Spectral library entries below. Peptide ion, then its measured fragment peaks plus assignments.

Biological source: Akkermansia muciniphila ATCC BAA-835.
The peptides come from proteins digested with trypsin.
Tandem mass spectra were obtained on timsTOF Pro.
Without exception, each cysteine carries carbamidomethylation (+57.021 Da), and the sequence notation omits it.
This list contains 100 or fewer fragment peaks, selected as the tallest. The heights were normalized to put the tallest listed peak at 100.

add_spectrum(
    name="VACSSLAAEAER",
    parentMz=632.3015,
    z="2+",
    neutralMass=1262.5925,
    peaks=[(217.1208,2),(226.1177,3),(240.1322,4),(243.1151,3),(248.0690,5,"internal CS"),(303.1495,5,"a3"),(314.1193,3),(317.0883,6,"internal CSS-H2O"),(319.1076,2,"internal ACS"),(327.1639,5),(327.1730,3),(331.1429,23,"b3"),(331.1563,3),(333.1342,6),(333.1428,4),(335.1006,11,"internal CSS"),(345.1765,2),(347.1017,2),(369.1517,2),(375.2017,10,"y3"),(388.1305,4),(390.1321,3),(394.2426,3),(406.1390,2,"internal ACSS"),(412.2127,2),(418.1750,6,"b4"),(429.2066,2),(430.1705,6),(432.1734,3),(432.1853,3),(442.1723,2),(448.1794,5),(469.1817,3),(470.1643,2),(472.2014,2),(486.2340,5,"y4-H2O"),(487.1946,8,"b5-H2O"),(493.2459,3),(493.2703,2),(501.2176,2),(502.2167,2),(504.2391,16,"y4"),(505.2028,6,"b5"),(509.2739,2),(510.2314,4),(519.1994,3),(519.2217,6),(529.2374,5),(548.7464,6),(550.2961,5),(552.2353,2),(573.7529,3,"y11-H2O 2+"),(574.2448,2,"y11-NH3 2+"),(575.2762,52,"y5"),(578.2932,4),(582.2557,2),(582.7686,7,"y11 2+"),(590.2558,9),(590.2921,5,"a6"),(599.2761,18),(600.7881,2),(614.7830,3),(618.2866,13,"b6"),(623.8162,3),(627.2760,2),(646.2750,2),(646.3138,100,"y6"),(648.2838,5),(651.3448,2),(661.2935,2),(661.3362,4,"a7"),(672.3250,3),(689.3287,5,"b7"),(715.3399,2),(737.3359,2),(743.3544,2),(759.3936,38,"y7"),(772.3549,3),(828.4198,2,"y8-H2O"),(839.3634,4),(843.3945,3),(846.4272,46,"y8"),(889.4024,5,"b9"),(915.4631,3,"y9-H2O"),(933.4579,53,"y9"),(1075.4851,15,"y10-H2O"),(1093.4913,78,"y10"),(1127.5023,4),(1136.4996,4),(1146.5131,7,"y11-H2O"),(1164.5116,2),(1164.5442,2,"y11"),(1165.5228,9),(1165.5308,2),(1245.5806,16),(1246.4902,4),(1246.6364,5),(1263.5907,66,"p"),(1265.6523,8),(1266.5504,6)]
)
Reliability: very high

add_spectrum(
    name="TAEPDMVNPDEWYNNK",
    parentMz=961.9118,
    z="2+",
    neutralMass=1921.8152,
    peaks=[(201.1232,3),(282.1259,3),(302.1292,6,"b3"),(316.1500,2),(344.1346,3),(375.1985,4,"y3"),(376.2042,4),(379.1588,2),(386.2085,3),(419.2368,9),(427.0546,2),(429.2358,3),(433.2064,2),(460.1793,1),(473.1671,3,"internal EPDM"),(521.2390,2,"y4-NH3"),(523.2599,2),(534.2421,1),(538.2596,6,"y4"),(557.2207,1),(559.2503,2),(567.2324,2),(569.2438,3),(573.2427,2),(613.3366,2),(626.3206,2),(631.2475,2),(638.3184,2),(641.5720,2),(642.2454,2),(645.2526,7,"b6"),(663.3235,2),(681.2979,2),(686.3077,2),(688.2445,2),(700.3497,2),(718.3607,2),(719.3248,2),(723.2805,2),(724.3406,4,"y5"),(727.3578,2),(740.8466,2),(741.4024,3),(744.3149,6,"b7"),(749.3322,2),(770.4300,2),(780.2666,2),(807.3433,1),(811.3083,2),(812.3225,2),(833.3844,8),(837.9336,2),(841.3421,1,"b8-NH3"),(845.9116,1),(846.4136,8),(853.3891,3,"y6"),(858.3732,4,"b8"),(863.3943,3),(863.8771,2),(868.3514,2),(870.4458,1),(890.9385,2),(895.2218,2),(896.9266,2),(904.4185,7),(906.8134,2),(916.3903,2),(931.4462,2),(939.8809,2),(941.2879,1),(943.9447,2),(952.4600,3),(954.3553,2),(960.1850,2),(963.8862,2),(964.4153,4),(965.1082,2),(966.0042,4),(968.0013,2),(1005.4734,2),(1053.4376,2),(1065.4681,4,"y8"),(1067.4968,2),(1069.5033,3),(1071.4496,2),(1077.4908,2),(1093.5062,2),(1179.5042,5,"y9"),(1256.5995,1),(1386.5554,2),(1621.6904,49,"y13"),(1692.7964,3),(1750.7390,14,"y14"),(1905.7939,4),(1907.8091,5),(1907.8702,16),(1921.8917,19),(1922.8185,100,"p"),(1923.9341,11),(1924.8887,42)]
)
Reliability: very high

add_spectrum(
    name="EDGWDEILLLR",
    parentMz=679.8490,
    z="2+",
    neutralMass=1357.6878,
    peaks=[(209.0569,6),(216.1126,5,"internal GW-CO"),(217.0835,3,"a2"),(227.0432,5),(227.1743,2,"internal IL"),(228.1886,3),(244.1077,3,"internal GW"),(245.0770,7,"b2"),(245.1296,4),(284.0850,6,"b3-H2O"),(284.0957,4),(285.0831,9),(285.0912,6),(288.2027,14,"y2"),(302.1041,9,"b3"),(302.1155,3,"internal WD"),(358.1593,4,"internal DEI"),(359.1272,5),(359.1392,2),(386.1277,3),(401.2866,43,"y3"),(423.1340,5),(424.1597,22),(426.2213,4),(442.1703,46),(444.1705,2),(452.1512,3),(456.1361,6),(460.1784,32,"a4"),(460.2098,4),(468.1307,6),(470.1652,28,"b4-H2O"),(471.2404,4,"internal DEIL"),(474.1571,3),(485.2586,2),(488.1771,11,"b4"),(489.1885,6),(490.1707,4),(498.2900,8),(514.3667,82,"y4"),(515.3397,2),(517.8422,2),(527.2083,3),(527.7750,4),(529.2662,3),(529.3062,4,"y8 2+"),(539.1845,7),(549.7844,2),(567.1758,2),(568.1785,5),(568.1973,3),(570.3110,3),(575.2634,2),(585.1912,30,"b5-H2O"),(601.2551,5),(603.1947,3,"b5"),(603.2686,2),(606.3148,3,"y10-H2O 2+"),(607.3359,2),(615.8177,3),(623.8011,4),(627.4508,50,"y5"),(628.4374,4),(630.3138,2),(651.2008,4),(661.8280,3),(662.3297,4),(670.8469,14,"p-H2O 2+"),(686.2455,2),(696.2210,6),(704.2571,3),(714.2336,9,"b6-H2O"),(716.2858,3),(733.2418,4),(738.4868,8,"y6-H2O"),(753.2609,2),(756.4858,34,"y6"),(759.5001,2),(765.3054,2),(781.3137,6),(828.3283,4),(845.3300,6,"b7"),(853.5031,3,"y7-H2O"),(853.5345,3),(854.4722,5),(871.3469,2),(871.5198,100,"y7"),(871.9540,2),(882.4919,2),(905.3276,3),(930.4155,3),(1008.4755,2),(1057.6023,6,"y8"),(1058.6270,5),(1114.6171,20,"y9"),(1116.6530,2),(1194.6016,2),(1241.6372,3),(1358.6816,28),(1359.7010,30)]
)
Reliability: very high

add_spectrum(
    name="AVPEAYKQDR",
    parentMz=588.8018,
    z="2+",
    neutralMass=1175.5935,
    peaks=[(290.1478,2,"y2"),(395.1922,1),(401.1791,1,"y3-NH3"),(404.7119,1),(433.2044,1),(523.3384,1),(546.2983,4,"y4"),(556.2763,1),(579.3115,1),(579.8066,1,"p-H2O 2+"),(709.3620,5,"y5"),(780.3945,9,"y6"),(832.3679,3),(909.4371,6),(909.4399,3,"y7"),(989.4692,2,"y8-NH3"),(1002.4791,1,"b9"),(1006.4945,100,"y8"),(1105.5574,6,"y9"),(1175.5986,46)]
)
Reliability: very high

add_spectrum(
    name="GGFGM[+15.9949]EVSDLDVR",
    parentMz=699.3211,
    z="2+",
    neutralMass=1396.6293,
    peaks=[(235.1378,2),(249.1236,2),(274.1241,2),(274.1867,11,"y2"),(291.1491,2),(300.1170,2),(306.1434,2),(312.1683,2),(329.1945,3),(334.1093,2,"internal GM[+15.9949]E"),(344.1219,5),(360.2433,2),(376.1490,2),(389.1958,2),(389.2114,2,"y3"),(401.1648,3),(402.1672,3),(403.1648,2),(409.1542,2,"internal GFGM[+15.9949]"),(431.1661,4),(433.1700,5),(466.1789,4,"b5"),(481.1776,2,"internal FGM[+15.9949]E"),(481.2141,1),(485.2133,2),(496.1783,2),(502.2983,4,"y4"),(514.1999,6),(514.2537,3),(525.2195,2),(532.2053,2),(537.2572,3),(540.2581,2,"y9 2+"),(540.7523,2),(542.2617,2),(555.2839,31),(559.7393,4),(559.7667,2,"y10-H2O 2+"),(567.2135,3),(568.7668,6,"y10 2+"),(577.2070,5,"b6-H2O"),(580.2304,2),(581.7777,2),(584.2836,2),(598.3528,2),(600.2900,2,"y5-NH3"),(607.7648,2),(612.7280,2),(613.3220,2),(615.8177,2),(617.2765,2),(617.3138,6,"y5"),(625.3328,3),(627.2795,8),(629.3371,2),(630.2753,3),(633.8405,12),(642.3010,12,"y11 2+"),(645.2900,3),(648.3014,2),(654.3560,19),(661.7964,2,"y12-H2O 2+"),(662.8143,2),(666.2859,2),(667.3213,10,"p-CH4SO 2+"),(684.8579,2),(690.3016,3),(690.3201,5,"p-H2O 2+"),(690.3455,4),(690.3711,2),(690.8357,3),(691.2859,2),(691.8488,3),(694.2863,7,"b7"),(704.3562,29,"y6"),(716.3665,4),(724.8981,2),(735.3154,2),(744.3514,3),(745.3651,3),(748.3116,2),(752.3300,2),(753.4190,20),(803.4207,12,"y7"),(825.4102,2),(843.4371,2),(864.4863,2),(866.5068,11),(896.3409,2,"b9"),(896.4638,3),(932.4642,11,"y8"),(967.5515,2),(978.4581,2),(1010.4237,2),(1015.5212,2),(1054.5916,3),(1136.5273,3,"y10"),(1275.6295,5),(1397.6331,56,"p"),(1397.7053,100)]
)
Reliability: very high

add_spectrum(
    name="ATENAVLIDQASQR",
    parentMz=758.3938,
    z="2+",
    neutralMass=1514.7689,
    peaks=[(269.1223,2),(284.1247,5,"b3-H2O"),(302.1347,4,"b3"),(315.1295,5,"internal ENA"),(327.1410,2),(369.1738,2),(372.1520,4),(386.2458,2),(390.2090,3,"y3"),(415.2310,2),(430.2546,2),(439.2265,2),(440.1852,2),(440.2060,3),(441.2546,2),(442.1965,3),(452.1721,3),(453.1677,2),(458.2583,7),(461.2462,6,"y4"),(469.2054,11,"b5-H2O"),(470.1841,5,"b5-NH3"),(487.2128,21,"b5"),(488.1868,2),(497.2467,2),(498.2137,2),(499.2284,4),(508.2034,2),(515.2429,4),(521.2715,3),(542.2658,3),(551.2466,6),(558.2865,9,"a6"),(567.2399,2),(568.2709,12,"b6-H2O"),(569.2528,3,"b6-NH3"),(570.2535,5),(586.2739,14,"b6"),(587.2547,2),(589.3053,12,"y5"),(593.7169,3),(595.8312,2),(599.2928,3),(611.3347,3),(618.2816,2),(622.2986,4),(627.3107,3),(645.8265,3),(649.8531,2),(654.3388,3),(658.3417,3),(659.3690,2),(670.3378,2),(671.3771,6),(681.3441,2),(681.3681,2),(682.3316,5,"b7-NH3"),(682.3500,6),(686.7927,2),(687.3036,5,"y6-NH3"),(691.3233,2),(695.3431,2),(699.3651,19,"b7"),(704.3297,39,"y6"),(709.3926,2),(710.3789,2),(726.4085,6),(727.3536,2),(728.2797,2),(740.8702,3),(748.8992,6),(749.3755,2),(749.3889,14,"p-H2O 2+"),(750.3637,7),(750.4226,3),(751.8591,2),(760.4105,3),(785.4587,2),(794.4305,5,"b8-H2O"),(813.4530,5),(817.4146,31,"y7"),(828.4172,3),(832.4290,2),(843.9664,3),(847.4364,3),(862.4409,2),(919.4852,5),(930.4927,41,"y8"),(1029.5626,5,"y9"),(1039.5321,8),(1040.5026,2),(1058.5735,2),(1100.5964,5,"y10"),(1112.5702,3),(1214.6481,4,"y11"),(1411.7075,8),(1498.7629,30),(1516.6663,14),(1516.7614,100),(1518.7007,11)]
)
Reliability: very high